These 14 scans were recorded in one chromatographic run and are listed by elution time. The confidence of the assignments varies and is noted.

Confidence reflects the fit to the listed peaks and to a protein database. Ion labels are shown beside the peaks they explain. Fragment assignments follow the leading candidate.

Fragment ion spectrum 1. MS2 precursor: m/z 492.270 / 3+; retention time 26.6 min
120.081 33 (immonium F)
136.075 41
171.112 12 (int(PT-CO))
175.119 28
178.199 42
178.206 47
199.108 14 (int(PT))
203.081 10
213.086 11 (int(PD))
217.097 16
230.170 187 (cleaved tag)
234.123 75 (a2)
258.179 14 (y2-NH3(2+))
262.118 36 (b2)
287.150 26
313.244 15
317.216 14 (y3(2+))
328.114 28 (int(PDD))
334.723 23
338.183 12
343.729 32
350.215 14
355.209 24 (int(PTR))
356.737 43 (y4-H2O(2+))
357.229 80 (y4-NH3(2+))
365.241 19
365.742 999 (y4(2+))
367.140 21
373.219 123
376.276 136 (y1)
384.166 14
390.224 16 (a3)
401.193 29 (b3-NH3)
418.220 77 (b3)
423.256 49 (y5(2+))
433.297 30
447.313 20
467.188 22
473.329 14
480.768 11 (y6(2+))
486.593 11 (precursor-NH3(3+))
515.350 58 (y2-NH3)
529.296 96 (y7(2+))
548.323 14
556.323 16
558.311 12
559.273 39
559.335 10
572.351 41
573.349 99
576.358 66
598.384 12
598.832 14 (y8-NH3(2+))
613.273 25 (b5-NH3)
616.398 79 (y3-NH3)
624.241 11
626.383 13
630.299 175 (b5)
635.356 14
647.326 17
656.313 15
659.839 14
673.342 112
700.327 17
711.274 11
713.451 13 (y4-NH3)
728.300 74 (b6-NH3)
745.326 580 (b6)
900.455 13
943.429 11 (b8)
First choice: NFRPDDPTRK[TMT6plex] (near certain)
Calculated mass: 1473.7891 Da; Share of listed intensity explained: 73%; Cleavages seen: 8 of 9; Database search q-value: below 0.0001; Taxon: Mus musculus; Order not fixed by the main ion series: N1-F2

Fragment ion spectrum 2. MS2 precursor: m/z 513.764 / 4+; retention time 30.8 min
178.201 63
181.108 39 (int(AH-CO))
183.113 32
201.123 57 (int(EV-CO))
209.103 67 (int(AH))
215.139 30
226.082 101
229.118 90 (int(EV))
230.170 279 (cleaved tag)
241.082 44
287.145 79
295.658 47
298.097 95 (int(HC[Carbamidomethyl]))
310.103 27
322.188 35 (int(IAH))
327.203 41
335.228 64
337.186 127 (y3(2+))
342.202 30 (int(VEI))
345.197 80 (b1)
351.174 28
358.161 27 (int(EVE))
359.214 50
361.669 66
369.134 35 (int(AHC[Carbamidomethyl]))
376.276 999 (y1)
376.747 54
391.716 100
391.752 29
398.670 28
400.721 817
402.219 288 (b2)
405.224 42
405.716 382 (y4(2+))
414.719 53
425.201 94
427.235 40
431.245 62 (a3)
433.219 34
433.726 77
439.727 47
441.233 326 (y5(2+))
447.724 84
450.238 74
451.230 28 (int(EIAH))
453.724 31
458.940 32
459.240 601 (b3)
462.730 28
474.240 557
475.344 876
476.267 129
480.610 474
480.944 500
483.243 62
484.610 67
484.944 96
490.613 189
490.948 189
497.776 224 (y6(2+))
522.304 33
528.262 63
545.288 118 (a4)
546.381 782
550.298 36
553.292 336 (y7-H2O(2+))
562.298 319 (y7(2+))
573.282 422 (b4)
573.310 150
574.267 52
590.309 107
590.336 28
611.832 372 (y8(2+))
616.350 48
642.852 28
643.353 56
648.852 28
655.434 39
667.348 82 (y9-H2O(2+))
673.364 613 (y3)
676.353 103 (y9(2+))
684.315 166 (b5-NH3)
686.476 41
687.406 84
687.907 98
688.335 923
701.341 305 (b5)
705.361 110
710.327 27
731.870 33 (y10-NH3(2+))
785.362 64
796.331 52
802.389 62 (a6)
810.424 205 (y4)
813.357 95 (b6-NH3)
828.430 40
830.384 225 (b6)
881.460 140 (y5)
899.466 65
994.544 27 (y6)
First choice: [TMT6plex]-N[Deamidated]GGNQEVEIAHC[Carbamidomethyl]HK[TMT6plex] (near certain)
Calculated mass: 2051.0260 Da; Share of listed intensity explained: 47%; Cleavages seen: 12 of 13; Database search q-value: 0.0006; Taxon: Mus musculus; Order not fixed by the main ion series: C12-H13

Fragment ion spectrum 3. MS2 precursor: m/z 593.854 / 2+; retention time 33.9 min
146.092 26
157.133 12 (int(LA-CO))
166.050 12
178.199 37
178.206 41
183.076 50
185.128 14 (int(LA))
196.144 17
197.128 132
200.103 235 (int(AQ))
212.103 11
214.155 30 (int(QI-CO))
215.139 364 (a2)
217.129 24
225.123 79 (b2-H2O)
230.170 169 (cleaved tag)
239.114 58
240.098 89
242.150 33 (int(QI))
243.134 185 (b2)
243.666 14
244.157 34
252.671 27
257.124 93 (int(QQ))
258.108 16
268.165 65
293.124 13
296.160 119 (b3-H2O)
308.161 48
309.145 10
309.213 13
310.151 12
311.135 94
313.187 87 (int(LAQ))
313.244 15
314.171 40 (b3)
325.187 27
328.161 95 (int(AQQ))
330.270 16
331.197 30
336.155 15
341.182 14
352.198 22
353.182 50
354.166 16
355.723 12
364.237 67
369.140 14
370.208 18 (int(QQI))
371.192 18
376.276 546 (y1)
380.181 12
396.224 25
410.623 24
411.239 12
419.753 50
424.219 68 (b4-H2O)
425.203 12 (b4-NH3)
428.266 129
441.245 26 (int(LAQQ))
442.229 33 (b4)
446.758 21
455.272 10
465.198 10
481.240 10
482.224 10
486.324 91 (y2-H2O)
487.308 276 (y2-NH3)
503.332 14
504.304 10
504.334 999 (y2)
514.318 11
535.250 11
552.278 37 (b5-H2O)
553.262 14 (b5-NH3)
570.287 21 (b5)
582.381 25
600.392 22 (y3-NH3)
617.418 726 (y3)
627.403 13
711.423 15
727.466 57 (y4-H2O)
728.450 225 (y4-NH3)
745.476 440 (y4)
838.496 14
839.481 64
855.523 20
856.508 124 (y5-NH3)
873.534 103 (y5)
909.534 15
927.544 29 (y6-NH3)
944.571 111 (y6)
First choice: ELAQQIQK[TMT6plex] (near certain)
Calculated mass: 1185.6920 Da; Share of listed intensity explained: 77%; Cleavages seen: 6 of 7; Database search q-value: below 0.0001; Order not fixed by the main ion series: E1-L2

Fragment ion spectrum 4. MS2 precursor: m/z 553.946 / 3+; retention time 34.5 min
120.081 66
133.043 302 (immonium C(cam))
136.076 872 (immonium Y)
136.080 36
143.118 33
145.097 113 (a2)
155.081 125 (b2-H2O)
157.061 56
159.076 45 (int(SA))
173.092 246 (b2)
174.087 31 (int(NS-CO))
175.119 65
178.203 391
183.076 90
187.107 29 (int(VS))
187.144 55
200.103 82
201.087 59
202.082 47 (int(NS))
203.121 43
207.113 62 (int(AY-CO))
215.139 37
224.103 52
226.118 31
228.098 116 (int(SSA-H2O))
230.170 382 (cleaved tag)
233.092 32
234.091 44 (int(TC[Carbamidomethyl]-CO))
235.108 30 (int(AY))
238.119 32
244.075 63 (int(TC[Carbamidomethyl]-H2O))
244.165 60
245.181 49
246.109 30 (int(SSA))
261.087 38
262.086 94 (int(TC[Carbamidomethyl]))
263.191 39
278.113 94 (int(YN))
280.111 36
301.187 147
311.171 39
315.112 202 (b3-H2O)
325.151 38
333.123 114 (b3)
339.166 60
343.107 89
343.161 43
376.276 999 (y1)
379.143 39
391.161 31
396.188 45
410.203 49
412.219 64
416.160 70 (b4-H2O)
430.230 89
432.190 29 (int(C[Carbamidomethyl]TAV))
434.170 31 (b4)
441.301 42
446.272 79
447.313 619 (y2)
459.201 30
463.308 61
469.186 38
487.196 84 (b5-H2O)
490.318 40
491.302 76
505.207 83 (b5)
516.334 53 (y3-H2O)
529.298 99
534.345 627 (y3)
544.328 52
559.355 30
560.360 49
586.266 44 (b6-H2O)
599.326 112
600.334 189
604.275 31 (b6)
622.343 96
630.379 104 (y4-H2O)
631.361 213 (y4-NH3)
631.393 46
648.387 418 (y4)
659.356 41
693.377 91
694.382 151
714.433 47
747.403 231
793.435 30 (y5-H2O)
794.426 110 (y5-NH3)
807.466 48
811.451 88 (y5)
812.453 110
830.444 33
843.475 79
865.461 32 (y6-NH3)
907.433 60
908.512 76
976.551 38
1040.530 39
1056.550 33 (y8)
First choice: ATC[Carbamidomethyl]TAVSSAYNSAK[TMT6plex] (near certain)
Calculated mass: 1658.8137 Da; Share of listed intensity explained: 62%; Cleavages seen: 10 of 13; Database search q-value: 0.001; Taxon: Mus musculus; Order not fixed by the main ion series: A1-T2, S7-A9

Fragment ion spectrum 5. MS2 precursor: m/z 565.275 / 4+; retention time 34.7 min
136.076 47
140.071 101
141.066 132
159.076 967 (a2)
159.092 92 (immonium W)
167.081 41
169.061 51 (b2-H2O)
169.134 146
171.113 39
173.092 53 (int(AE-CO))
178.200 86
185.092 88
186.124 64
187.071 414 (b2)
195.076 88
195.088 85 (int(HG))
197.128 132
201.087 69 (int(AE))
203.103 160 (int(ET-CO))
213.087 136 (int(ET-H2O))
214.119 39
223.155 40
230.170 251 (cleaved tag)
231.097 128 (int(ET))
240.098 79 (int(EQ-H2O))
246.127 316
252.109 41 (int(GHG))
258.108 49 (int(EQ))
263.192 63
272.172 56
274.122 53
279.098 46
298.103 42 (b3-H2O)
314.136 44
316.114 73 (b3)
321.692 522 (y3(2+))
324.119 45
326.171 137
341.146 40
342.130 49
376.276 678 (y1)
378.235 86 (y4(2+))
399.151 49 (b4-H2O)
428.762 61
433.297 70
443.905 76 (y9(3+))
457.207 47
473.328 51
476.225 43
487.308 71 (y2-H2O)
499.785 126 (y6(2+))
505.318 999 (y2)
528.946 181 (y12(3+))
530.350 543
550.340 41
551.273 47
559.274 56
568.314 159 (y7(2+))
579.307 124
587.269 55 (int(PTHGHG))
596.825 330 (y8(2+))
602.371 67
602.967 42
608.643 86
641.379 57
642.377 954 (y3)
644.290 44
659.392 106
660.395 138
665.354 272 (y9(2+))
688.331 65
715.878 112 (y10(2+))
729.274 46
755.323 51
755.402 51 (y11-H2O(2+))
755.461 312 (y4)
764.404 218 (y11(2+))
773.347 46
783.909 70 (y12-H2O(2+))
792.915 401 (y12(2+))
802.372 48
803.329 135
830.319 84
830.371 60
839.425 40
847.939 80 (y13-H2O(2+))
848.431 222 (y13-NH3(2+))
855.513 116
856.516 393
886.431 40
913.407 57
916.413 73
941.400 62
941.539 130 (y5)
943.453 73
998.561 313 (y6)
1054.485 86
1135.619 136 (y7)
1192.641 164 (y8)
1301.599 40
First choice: DAETEQGPTHGHGWLHEK[TMT6plex] (near certain)
Calculated mass: 2257.0715 Da; Share of listed intensity explained: 65%; Cleavages seen: 14 of 17; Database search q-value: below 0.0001; Taxon: Mus musculus; Order not fixed by the main ion series: D1-A2, T4-Q6

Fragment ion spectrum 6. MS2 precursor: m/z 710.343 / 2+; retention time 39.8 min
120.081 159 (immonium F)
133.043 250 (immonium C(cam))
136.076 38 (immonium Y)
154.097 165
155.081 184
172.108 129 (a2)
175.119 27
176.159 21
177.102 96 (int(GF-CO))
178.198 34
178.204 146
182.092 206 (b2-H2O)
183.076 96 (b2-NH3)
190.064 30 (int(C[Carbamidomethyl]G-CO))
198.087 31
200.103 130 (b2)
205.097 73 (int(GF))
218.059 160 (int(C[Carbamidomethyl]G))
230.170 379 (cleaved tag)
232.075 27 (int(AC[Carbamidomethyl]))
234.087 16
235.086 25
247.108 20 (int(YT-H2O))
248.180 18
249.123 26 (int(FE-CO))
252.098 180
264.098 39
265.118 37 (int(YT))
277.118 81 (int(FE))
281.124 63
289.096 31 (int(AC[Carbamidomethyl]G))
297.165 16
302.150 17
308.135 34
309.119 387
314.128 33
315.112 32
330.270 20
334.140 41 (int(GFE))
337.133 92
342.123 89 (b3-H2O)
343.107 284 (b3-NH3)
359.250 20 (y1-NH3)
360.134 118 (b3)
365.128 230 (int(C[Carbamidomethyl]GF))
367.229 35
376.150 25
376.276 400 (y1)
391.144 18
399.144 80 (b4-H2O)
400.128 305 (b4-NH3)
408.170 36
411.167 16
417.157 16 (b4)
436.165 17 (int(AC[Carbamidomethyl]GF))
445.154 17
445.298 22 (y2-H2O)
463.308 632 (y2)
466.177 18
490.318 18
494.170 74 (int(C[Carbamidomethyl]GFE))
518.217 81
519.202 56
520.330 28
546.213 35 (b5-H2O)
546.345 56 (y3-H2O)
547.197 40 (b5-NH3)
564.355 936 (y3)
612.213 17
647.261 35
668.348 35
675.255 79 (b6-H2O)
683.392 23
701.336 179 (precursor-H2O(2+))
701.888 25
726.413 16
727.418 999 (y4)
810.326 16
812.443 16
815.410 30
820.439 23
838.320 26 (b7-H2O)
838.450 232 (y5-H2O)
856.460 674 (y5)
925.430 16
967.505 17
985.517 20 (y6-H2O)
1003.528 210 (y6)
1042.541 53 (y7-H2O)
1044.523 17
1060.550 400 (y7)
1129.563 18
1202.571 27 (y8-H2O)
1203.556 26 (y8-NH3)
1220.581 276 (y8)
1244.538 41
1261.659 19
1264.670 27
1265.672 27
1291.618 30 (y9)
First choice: QAC[Carbamidomethyl]GFEYTSK[TMT6plex] (near certain)
Calculated mass: 1418.6703 Da; Share of listed intensity explained: 79%; Cleavages seen: 9 of 9; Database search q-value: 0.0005; Taxon: Mus musculus; Order not fixed by the main ion series: none

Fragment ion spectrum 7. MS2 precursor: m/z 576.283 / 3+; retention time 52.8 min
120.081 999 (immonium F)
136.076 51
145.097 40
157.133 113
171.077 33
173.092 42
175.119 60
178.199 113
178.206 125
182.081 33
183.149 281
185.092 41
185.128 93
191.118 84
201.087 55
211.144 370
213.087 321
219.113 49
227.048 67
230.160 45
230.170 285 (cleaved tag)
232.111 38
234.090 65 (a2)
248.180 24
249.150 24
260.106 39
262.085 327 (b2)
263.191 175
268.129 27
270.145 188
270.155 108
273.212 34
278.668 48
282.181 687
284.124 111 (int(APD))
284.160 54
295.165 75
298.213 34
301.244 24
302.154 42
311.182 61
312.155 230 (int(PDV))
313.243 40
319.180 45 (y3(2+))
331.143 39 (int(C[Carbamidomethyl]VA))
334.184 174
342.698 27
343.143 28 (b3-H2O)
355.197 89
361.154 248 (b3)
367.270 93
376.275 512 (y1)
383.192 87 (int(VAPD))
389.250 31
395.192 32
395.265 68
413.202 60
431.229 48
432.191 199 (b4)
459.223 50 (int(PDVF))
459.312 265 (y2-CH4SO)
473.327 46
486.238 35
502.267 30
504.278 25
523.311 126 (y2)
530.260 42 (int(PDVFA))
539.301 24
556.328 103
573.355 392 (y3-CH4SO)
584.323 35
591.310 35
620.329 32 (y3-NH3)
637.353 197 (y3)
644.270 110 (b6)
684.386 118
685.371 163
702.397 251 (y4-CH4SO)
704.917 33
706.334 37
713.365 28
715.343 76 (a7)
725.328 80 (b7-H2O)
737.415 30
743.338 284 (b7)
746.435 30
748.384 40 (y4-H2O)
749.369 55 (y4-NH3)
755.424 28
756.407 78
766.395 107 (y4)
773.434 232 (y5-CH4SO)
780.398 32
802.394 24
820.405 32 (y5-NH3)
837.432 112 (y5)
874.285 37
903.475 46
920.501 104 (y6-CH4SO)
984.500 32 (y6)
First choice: TC[Carbamidomethyl]VAPDVFAENM[Oxidation]K[TMT6plex] (near certain)
Calculated mass: 1725.8269 Da; Share of listed intensity explained: 52%; Cleavages seen: 10 of 12; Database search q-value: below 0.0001; Taxon: Mus musculus; Order not fixed by the main ion series: T1-C2, P5-D6

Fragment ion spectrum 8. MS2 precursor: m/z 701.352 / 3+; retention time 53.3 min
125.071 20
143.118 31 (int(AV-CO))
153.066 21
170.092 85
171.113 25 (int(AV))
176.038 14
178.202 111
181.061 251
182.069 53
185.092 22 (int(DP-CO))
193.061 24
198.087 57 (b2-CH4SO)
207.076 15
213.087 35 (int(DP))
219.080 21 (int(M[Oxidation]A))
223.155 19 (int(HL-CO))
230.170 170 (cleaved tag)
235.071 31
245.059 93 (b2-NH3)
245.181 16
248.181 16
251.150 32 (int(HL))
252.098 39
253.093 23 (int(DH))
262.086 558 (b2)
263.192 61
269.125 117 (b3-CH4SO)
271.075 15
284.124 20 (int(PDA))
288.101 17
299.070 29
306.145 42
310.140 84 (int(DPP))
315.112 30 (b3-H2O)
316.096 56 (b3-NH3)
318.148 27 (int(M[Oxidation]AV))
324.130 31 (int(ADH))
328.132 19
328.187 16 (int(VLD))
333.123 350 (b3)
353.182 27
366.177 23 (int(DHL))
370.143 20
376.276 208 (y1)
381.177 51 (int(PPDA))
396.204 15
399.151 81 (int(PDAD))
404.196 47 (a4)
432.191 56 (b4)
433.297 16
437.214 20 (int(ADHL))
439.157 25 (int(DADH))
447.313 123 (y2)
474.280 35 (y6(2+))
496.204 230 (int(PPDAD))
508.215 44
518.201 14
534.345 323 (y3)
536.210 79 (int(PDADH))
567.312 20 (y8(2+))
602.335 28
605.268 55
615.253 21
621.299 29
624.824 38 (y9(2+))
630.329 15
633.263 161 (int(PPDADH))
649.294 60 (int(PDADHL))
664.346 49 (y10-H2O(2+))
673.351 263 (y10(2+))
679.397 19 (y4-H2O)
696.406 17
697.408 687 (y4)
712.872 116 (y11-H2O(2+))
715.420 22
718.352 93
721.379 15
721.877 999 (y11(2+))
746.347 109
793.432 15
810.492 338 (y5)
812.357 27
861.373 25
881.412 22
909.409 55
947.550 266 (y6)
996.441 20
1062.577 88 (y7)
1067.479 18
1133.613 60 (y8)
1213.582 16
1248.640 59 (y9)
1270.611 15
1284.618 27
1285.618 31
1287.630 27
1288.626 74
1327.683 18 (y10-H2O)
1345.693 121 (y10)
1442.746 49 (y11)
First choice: NM[Oxidation]AVLDPPDADHLYSAK[TMT6plex] (near certain)
Calculated mass: 2101.0353 Da; Share of listed intensity explained: 78%; Cleavages seen: 14 of 16; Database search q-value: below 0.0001; Taxon: Mus musculus; Order not fixed by the main ion series: N1-M2, L5-D6

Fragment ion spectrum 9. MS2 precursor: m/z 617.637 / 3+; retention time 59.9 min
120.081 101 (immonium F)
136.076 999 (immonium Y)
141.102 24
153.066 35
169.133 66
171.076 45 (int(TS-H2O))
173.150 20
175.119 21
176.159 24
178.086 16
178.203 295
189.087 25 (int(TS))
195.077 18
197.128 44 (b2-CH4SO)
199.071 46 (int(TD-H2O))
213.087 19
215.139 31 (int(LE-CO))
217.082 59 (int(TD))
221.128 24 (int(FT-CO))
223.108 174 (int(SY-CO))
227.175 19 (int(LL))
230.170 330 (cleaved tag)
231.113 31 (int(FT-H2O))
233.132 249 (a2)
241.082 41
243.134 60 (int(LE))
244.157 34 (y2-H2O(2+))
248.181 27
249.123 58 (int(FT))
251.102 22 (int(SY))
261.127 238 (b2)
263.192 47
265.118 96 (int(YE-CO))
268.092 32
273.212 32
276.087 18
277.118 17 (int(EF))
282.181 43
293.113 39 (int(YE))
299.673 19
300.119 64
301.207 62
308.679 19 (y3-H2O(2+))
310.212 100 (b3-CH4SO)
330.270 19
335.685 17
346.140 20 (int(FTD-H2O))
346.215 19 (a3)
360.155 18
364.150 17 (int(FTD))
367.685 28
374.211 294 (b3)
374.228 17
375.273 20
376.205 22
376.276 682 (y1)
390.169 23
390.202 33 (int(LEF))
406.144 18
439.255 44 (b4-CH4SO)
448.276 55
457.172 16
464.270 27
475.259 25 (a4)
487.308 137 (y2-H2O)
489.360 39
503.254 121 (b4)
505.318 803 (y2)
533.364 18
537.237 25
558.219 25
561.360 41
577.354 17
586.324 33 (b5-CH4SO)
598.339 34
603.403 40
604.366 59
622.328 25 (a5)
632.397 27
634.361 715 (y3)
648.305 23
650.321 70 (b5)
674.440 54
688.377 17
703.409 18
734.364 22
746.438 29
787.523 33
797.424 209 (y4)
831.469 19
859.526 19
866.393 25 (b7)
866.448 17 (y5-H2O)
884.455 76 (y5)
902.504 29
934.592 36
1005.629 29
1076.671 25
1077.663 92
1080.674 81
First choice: M[Oxidation]LLEFTDTSYEEK[TMT6plex] (near certain)
Calculated mass: 1849.8858 Da; Share of listed intensity explained: 75%; Cleavages seen: 10 of 12; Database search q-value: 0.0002; Taxon: Mus musculus; Order not fixed by the main ion series: M1-L2, T6-D7

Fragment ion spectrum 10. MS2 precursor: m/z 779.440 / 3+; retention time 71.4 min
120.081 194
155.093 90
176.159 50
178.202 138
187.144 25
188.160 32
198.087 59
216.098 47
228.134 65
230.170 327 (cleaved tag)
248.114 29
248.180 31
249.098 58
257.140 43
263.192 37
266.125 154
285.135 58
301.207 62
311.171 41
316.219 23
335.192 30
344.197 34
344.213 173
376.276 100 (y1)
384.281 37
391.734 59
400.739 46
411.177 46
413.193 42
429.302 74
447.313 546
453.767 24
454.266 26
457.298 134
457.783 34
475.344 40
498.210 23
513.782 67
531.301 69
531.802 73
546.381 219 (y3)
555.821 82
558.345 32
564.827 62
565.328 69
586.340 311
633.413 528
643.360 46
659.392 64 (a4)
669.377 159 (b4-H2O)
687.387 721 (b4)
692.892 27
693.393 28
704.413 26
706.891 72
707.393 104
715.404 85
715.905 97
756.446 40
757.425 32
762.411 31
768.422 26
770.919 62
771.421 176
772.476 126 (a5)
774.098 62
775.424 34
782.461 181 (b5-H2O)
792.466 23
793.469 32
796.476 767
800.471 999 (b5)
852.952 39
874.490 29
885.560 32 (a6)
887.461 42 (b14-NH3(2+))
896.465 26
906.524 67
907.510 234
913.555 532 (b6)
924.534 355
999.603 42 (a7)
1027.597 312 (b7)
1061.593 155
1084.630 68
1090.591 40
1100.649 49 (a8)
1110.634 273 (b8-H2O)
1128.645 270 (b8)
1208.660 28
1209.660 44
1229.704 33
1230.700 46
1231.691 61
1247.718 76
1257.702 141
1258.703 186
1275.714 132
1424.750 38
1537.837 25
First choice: [TMT6plex]-EVTQLLNTMGHHTVGLK[TMT6plex] (likely)

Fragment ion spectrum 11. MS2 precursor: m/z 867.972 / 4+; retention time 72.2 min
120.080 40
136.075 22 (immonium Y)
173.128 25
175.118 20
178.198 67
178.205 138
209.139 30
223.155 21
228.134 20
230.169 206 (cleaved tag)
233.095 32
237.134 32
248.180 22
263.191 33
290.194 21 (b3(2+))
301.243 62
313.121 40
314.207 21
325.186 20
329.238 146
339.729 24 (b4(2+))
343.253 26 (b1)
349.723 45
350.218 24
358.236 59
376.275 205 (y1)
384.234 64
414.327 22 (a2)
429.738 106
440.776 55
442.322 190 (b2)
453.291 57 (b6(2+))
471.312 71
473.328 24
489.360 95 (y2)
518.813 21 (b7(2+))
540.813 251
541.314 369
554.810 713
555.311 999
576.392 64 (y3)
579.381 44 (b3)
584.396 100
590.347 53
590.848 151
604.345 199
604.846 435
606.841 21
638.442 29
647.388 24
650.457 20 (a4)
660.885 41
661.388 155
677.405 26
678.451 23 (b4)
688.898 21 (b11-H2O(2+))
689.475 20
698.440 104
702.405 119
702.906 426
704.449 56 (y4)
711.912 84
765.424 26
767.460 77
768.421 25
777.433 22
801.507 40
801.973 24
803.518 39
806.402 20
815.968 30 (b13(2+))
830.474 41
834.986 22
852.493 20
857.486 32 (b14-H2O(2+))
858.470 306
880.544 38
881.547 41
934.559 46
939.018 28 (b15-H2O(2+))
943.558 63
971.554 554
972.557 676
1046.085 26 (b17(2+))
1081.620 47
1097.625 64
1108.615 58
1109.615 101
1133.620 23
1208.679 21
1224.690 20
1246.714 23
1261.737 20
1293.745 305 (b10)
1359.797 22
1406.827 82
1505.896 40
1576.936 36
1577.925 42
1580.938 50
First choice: [TMT6plex]-LVHVLNMVTGTVHTYPVTEDESLQSLK[TMT6plex] (very likely)
Calculated mass: 3467.8740 Da; Share of listed intensity explained: 16%; Cleavages seen: 13 of 26; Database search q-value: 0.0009; Taxon: Mus musculus; Order not fixed by the main ion series: L5-N6, V8-G10, T11-H13, T14-V17, T18-L23

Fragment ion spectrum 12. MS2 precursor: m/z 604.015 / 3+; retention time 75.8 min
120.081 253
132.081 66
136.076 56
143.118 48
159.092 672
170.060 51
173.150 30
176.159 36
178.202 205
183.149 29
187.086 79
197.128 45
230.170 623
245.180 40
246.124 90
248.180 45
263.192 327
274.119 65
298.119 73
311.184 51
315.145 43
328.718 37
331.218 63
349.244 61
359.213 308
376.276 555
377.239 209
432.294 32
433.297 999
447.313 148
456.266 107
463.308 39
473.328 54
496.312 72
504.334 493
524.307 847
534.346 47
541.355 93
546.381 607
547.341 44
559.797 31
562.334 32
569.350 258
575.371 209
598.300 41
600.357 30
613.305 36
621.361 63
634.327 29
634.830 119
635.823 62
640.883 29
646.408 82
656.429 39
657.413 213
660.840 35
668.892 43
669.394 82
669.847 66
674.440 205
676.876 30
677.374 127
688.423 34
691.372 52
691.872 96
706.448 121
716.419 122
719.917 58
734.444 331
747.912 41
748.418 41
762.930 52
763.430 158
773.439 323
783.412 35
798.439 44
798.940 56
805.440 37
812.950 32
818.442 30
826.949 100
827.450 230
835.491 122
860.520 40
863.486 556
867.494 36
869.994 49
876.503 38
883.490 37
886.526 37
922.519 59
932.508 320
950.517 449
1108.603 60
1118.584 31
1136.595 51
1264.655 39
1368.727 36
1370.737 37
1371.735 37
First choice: not identified

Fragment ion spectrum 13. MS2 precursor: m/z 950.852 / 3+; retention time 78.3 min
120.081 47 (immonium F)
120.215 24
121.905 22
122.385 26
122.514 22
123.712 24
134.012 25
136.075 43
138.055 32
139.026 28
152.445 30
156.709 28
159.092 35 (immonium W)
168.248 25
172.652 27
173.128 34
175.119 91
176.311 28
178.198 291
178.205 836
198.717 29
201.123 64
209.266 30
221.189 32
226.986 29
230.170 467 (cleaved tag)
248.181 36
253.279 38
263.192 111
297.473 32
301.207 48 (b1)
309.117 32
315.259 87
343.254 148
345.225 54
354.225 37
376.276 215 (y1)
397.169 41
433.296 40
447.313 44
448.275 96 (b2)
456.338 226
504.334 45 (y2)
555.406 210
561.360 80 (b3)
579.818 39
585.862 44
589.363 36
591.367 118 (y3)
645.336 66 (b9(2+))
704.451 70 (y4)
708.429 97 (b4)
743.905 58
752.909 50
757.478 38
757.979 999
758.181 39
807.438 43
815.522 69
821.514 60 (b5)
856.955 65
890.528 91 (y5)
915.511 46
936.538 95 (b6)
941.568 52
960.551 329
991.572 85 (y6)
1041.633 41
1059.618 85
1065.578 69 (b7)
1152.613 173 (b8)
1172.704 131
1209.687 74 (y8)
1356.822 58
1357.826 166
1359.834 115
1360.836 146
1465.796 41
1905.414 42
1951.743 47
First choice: [TMT6plex]-AFIFIDESHITHAFTWLSQK[TMT6plex] as its M+1 isotope (near certain)
Calculated mass: 2848.5318 Da; Share of listed intensity explained: 26%; Cleavages seen: 16 of 19; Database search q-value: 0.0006; Taxon: Mus musculus; Order not fixed by the main ion series: I10-H12, A13-F14

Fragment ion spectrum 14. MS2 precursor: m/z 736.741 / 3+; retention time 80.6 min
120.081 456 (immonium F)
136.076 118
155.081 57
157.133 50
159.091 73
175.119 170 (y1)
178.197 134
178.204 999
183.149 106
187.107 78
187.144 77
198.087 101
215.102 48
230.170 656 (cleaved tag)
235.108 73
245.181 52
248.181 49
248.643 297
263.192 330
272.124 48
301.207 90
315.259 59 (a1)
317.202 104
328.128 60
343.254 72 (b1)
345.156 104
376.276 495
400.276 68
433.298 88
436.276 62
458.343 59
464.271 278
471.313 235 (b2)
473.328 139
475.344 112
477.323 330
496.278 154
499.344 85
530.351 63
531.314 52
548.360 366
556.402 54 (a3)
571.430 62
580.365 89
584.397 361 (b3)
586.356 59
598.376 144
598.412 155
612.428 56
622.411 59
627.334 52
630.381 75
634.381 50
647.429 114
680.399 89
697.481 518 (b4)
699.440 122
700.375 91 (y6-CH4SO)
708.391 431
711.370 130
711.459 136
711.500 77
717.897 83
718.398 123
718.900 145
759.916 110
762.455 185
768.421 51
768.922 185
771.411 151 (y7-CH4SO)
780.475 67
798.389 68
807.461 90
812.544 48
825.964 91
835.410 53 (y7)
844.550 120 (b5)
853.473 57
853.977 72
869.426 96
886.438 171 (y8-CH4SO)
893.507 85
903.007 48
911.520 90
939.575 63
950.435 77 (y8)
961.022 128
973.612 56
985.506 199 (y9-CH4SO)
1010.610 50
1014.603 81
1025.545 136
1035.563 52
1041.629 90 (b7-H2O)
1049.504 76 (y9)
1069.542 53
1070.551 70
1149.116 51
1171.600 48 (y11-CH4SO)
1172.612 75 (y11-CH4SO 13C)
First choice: [TMT6plex]-LQLLFQSVVDANM[Oxidation]NTLR as its M+1 isotope (near certain)
Calculated mass: 2206.1983 Da; Share of listed intensity explained: 28%; Cleavages seen: 9 of 16; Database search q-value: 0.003; Taxon: Mus musculus; Order not fixed by the main ion series: Q6-V8, A11-L16

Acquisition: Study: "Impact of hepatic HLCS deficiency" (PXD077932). The sample is from Mus musculus. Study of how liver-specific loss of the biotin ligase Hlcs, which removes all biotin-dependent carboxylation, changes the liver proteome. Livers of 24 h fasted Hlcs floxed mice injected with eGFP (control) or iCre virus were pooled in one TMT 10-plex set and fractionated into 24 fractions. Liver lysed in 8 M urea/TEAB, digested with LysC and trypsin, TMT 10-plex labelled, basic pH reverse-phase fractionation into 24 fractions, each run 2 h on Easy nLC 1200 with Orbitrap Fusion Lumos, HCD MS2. Sample conditions: run type: fraction series; material: liver; genotype: Hlcs floxed; time: 24 h fasted; tmt mix: eGFP-injected control and iCre-injected Hlcs liver knockout; fraction: 24. The digest was prepared with trypsin. MS/MS on Orbitrap Fusion Lumos, fragmentation by HCD.